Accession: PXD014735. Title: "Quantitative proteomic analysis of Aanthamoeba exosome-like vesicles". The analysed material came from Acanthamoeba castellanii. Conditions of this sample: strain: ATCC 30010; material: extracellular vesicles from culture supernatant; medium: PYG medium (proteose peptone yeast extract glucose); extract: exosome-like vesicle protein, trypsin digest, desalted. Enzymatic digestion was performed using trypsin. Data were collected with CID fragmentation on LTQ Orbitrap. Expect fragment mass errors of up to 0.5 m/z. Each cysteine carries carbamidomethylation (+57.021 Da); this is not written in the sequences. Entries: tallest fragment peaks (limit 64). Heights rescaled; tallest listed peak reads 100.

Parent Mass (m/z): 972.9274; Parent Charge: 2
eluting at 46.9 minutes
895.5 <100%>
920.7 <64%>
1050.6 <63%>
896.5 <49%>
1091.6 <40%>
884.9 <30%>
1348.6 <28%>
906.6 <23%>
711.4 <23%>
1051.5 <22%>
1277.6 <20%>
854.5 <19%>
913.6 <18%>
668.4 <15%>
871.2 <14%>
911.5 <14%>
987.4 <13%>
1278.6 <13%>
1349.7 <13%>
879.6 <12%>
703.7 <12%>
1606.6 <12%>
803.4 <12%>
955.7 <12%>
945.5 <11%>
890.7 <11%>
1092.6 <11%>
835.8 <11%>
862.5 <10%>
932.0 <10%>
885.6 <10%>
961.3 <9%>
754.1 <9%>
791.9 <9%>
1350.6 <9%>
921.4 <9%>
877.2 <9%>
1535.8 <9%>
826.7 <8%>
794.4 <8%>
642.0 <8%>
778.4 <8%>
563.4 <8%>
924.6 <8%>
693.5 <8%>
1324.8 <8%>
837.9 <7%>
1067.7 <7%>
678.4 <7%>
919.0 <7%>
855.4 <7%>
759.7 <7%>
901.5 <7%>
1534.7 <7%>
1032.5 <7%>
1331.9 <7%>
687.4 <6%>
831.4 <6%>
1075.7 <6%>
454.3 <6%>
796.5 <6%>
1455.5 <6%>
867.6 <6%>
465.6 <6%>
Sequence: FM(ox)DRDDVPVWAGEAYAS - 0.99
Chemical formula: C86H121N21O29S | Precursor error: +2.2 ppm | Share of listed intensity explained: 57% | Backbone bonds with an ion: 10 of 16 | Protein's organism: Acanthamoeba castellanii | Cleavage: one end was not made by the enzyme
Fragment ions: 668.4 is y7, 854.5 is y8, 1050.6 is y10, 1535.8 is y14, 796.5 is b6, 895.5 is b7, 1091.6 is b9, 1277.6 is b10, 1348.6 is b11, 1534.7 is b13, 803.4 is b14^2+, 884.9 is b15^2+, 920.7 is b16^2+, 1032.5 is y10-H2O, 778.4 is b6-H2O, 867.6 is a7, 855.4 is y8 isotope, 896.5 is b7 isotope, 1051.5 is y10 isotope, 1092.6 is b9 isotope, 1278.6 is b10 isotope, 1349.7 is b11 isotope